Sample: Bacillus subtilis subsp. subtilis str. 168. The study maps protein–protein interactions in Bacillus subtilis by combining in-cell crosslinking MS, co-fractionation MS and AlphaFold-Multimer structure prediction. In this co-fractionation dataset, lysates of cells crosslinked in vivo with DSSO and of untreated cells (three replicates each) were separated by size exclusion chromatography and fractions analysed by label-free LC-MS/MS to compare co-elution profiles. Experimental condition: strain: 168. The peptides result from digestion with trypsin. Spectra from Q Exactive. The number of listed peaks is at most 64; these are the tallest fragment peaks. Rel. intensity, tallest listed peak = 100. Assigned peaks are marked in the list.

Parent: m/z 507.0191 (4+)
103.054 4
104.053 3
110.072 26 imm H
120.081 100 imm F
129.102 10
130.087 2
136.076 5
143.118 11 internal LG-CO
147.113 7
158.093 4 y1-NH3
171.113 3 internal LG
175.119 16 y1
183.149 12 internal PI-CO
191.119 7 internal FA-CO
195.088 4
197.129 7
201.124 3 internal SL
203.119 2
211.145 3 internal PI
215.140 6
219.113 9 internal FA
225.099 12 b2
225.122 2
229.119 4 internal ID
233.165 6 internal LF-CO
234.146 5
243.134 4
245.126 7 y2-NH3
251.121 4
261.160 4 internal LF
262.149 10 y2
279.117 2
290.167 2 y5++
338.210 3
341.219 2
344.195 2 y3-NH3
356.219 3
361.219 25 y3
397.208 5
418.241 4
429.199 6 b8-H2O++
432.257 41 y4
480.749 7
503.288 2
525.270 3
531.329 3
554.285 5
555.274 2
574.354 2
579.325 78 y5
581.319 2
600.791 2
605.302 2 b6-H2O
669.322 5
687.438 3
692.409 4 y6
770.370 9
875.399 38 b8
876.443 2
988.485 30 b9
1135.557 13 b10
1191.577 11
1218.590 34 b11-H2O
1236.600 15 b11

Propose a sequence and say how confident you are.
HSLGIDHDLFTPIFAVSR (confidence 0.99)

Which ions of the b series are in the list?
b2, b8, b9, b10 and b11.

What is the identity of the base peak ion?
The ion at m/z 120.081 is imm F, corresponding to the immonium ion of phenylalanine.

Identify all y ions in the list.
y1, y2, y3, y4, y5 and y6.

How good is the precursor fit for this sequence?
That is an error of -0.3 ppm, since the calculated m/z is 507.0193.